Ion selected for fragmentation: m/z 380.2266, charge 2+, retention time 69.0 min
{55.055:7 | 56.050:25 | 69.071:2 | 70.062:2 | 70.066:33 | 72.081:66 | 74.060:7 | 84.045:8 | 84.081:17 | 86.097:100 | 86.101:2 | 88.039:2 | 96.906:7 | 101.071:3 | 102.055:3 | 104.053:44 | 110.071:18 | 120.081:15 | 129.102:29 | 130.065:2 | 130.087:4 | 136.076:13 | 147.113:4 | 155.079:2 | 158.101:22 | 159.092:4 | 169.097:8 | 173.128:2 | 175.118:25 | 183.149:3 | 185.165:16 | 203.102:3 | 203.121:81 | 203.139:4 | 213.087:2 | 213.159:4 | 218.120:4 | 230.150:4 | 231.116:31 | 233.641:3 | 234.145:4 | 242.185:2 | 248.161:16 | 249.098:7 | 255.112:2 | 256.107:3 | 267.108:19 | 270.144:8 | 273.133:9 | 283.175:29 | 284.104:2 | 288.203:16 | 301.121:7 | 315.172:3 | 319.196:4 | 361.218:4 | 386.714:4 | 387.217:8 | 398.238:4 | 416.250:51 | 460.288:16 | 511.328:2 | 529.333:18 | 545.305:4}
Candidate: MVIPATK (confident, 99%)
Calculated mass: 758.4360 Da; Explained intensity: 63%; Observed mass: 758.439 Da; Residues the ladder does not order: M1-V2
Ion assignments:
- 86.097: imm(L/I)
- 203.121: a2
- 72.081: imm(V)
- 416.250: y4
- 104.053: imm(M)
- 70.066: imm(P)
- 231.116: b2
- 129.102: y1-H2O
- 529.333: y5
- 84.081: imm(K-NH3)
- 185.165: internal VI-CO
- 248.161: y2
- 270.144: internal PAT
- 169.097: internal PA
- 74.060: imm(T)
- 130.087: y1-NH3
- 213.159: internal VI
- 319.196: y3
- 398.238: y4-H2O
- 147.113: y1
- 230.150: y2-H2O
- 511.328: y5-H2O

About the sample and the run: Sample details: organism: cyanobacterial consortium (Candidatus Phormidium alkaliphilum with heterotrophic bacteria); material: cell pellet; treatment: 13C-bicarbonate (2% 13C); setting: stirred photobioreactor, 16:8 h light:dark. Digestion protease: trypsin. MS instrument: Q Exactive | fragmentation: HCD.